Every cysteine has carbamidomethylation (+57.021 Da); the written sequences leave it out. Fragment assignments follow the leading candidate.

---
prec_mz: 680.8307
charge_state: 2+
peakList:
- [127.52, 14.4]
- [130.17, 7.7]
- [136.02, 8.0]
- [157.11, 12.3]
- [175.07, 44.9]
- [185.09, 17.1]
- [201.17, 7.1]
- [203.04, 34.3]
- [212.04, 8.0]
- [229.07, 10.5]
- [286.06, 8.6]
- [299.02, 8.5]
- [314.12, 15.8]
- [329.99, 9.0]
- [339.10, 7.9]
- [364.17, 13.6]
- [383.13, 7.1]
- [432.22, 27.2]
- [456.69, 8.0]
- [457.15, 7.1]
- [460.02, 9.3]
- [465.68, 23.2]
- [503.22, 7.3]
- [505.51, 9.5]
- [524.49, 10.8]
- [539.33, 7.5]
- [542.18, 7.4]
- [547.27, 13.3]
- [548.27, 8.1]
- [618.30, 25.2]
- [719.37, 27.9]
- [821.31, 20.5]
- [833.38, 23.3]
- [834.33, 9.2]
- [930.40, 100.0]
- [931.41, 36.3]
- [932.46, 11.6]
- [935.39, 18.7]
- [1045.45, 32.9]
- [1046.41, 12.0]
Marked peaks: 157.11 -> y1-18 | 175.07 -> y1 or a2 | 185.09 -> b2-18 | 203.04 -> b2 | 432.22 -> y4 | 456.69 -> y9-18^2+ | 465.68 -> y9^2+ | 547.27 -> y5 | 618.30 -> y6 | 719.37 -> y7 | 833.38 -> y8 | 834.33 -> y8 isotope | 930.40 -> y9 | 931.41 -> y9 isotope | 1045.45 -> y10 | 1046.41 -> y10 isotope
Candidate: AMIDPNTADVTGR 99%
Modified residues: none | Molecular formula: C55H93N17O21S | Monoisotopic mass: 1359.6453 Da | Intensity explained: 65% | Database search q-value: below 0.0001 | Protein: Squalene-hopene cyclase (Tery_0727, Q118B5) | Location: 437-449 | Species: Trichodesmium erythraeum | Residues the ladder does not order: A1-M2, V10-R13

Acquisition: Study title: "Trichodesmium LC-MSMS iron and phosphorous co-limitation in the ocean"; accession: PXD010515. The sample was sourced from Trichodesmium erythraeum IMS101. The sample: strain: IMS101. enzyme=trypsin. Spectra from Orbitrap Fusion. Low-resolution MS/MS; allow 0.5 m/z on fragment masses.